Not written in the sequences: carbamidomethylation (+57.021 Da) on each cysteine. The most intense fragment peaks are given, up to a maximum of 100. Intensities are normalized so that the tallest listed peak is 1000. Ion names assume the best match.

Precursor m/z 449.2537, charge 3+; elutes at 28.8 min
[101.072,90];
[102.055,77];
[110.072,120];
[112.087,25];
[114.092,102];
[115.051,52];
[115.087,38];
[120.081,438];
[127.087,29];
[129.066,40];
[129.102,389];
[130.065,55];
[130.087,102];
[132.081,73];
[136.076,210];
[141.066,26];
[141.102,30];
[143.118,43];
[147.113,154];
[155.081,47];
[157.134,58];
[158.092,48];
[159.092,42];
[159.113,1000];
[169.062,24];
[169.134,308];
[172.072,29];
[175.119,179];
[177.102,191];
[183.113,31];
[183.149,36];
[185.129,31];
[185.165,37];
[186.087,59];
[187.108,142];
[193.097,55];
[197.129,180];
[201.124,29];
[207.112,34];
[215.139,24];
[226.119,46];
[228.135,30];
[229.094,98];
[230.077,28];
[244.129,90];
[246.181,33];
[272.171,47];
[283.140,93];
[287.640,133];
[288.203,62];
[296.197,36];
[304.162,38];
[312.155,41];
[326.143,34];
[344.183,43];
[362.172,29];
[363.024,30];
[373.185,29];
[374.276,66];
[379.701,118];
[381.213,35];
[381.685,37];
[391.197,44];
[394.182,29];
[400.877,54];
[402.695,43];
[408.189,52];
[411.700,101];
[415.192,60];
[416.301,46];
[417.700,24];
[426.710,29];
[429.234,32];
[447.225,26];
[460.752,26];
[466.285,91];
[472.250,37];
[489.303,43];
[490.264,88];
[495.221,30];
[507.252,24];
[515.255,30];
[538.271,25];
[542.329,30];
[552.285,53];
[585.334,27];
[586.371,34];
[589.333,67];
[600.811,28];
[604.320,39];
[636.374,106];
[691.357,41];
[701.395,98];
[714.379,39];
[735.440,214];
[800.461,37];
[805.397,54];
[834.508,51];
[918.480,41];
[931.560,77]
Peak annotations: 147.113 (y1), 246.181 (y2), 374.276 (y3), 489.303 (y4), 636.374 (y5), 735.440 (y6), 834.508 (y7), 931.560 (y8), 466.285 (y8++), 187.108 (b2), 244.129 (b3), 415.192 (b5), 129.102 (y1-H2O), 130.087 (y1-NH3), 226.119 (b3-H2O), 283.140 (b4-H2O), 495.221 (b6-NH3), 159.113 (a2), 229.094 (GGN internal), 296.197 (PVV internal), 362.172 (VFD internal), 391.197 (FDK internal), 490.264 (VFDK internal), 120.081 (immonium F)
Peptide: SVGGNPVVFDKVK [confident, 99%]
Mods: none; Chemical formula: C61H100N16O18; Intensity explained: 45%; Bonds covered: 10 of 12; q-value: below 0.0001; Protein match: glutamate-1-semialdehyde 2,1-aminomutase (PTTT1_LOCUS9835, A0A8J9S1V9); Location: 15-27; Measured neutral mass: 1344.739 Da; Residues the ladder does not order: S1-V2, G4-N5
Another precursor seems to contribute: FPGQLNCDLRK (3+), giving 416.301 (y3), 691.357 (y5), 805.397 (y6), 918.480 (y7)

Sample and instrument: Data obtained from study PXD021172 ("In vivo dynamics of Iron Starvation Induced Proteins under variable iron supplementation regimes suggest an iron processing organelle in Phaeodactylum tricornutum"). In terms of species, the sample is from Phaeodactylum tricornutum. Conditions of this sample: material: cells. The enzyme used for digestion was trypsin. The instrument was Q Exactive Plus.